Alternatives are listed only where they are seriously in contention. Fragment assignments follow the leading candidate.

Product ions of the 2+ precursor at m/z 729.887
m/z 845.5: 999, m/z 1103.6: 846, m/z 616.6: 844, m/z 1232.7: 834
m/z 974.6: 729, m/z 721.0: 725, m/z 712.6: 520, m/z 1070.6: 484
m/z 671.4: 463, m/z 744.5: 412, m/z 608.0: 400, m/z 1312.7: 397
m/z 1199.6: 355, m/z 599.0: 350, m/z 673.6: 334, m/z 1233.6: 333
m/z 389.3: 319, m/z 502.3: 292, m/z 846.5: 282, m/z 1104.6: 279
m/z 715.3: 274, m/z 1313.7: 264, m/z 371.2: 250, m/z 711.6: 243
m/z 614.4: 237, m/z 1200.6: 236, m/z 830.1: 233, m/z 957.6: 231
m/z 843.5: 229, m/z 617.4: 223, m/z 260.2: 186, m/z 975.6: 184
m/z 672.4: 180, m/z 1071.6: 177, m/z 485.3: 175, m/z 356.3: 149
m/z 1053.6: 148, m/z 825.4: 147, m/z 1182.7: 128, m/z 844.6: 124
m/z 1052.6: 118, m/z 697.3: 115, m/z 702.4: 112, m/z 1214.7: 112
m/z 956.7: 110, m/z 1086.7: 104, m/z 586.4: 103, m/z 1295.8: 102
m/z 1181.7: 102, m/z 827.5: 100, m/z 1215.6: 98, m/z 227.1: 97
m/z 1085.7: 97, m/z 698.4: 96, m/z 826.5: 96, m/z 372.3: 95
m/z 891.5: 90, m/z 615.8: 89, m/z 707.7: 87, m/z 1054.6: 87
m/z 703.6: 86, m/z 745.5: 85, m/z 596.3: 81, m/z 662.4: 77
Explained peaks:
  260.2 y2
  389.3 y3
  502.3 y4
  744.5 y6
  845.5 y7
  974.6 y8
  1103.6 y9
  1232.7 y10
  673.6 y11²⁺
  227.1 b2
  356.3 b3
  485.3 b4
  614.4 b5
  715.3 b6
  843.5 b7
  957.6 b8
  1070.6 b9
  1199.6 b10
  1312.7 b11
  827.5 y7-H2O
  596.3 b5-H2O
  697.3 b6-H2O
  825.4 b7-H2O
  1052.6 b9-H2O
  1053.6 b9-NH3
  1181.7 b10-H2O
  1182.7 b10-NH3
  1295.8 b11-NH3
  586.4 a5
  721.0 precursor-H2O²⁺
  745.5 y6 M+1
  826.5 b7-H2O M+1
  844.6 b7 M+1
  846.5 y7 M+1
  975.6 y8 M+1
  1054.6 b9-NH3 M+1
  1071.6 b9 M+1
  1104.6 y9 M+1
  1200.6 b10 M+1
  1233.6 y10 M+1
  1313.7 b11 M+1
Hits:
1. LLEEETQNLEIK (near certain, 99%)
Elemental formula: C63H107N15O24
Monoisotopic mass: 1457.7613 Da
Backbone bonds with an ion: 11 of 11
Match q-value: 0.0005
Measured neutral mass: 1457.759 Da
Order not fixed by the main ion series: none

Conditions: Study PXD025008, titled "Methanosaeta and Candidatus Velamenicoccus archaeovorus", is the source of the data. Conditions of this sample: run type: fraction series; organism: Methanosaeta and Candidatus Velamenicoccus archaeovorus (enrichment culture); material: cells; medium: methanogenic medium with limonene as carbon source; fraction: gel slice 02. Protease used: trypsin. MS instrument: LTQ Orbitrap Velos | fragmentation: CID. Fragment tolerance: 0.5 m/z.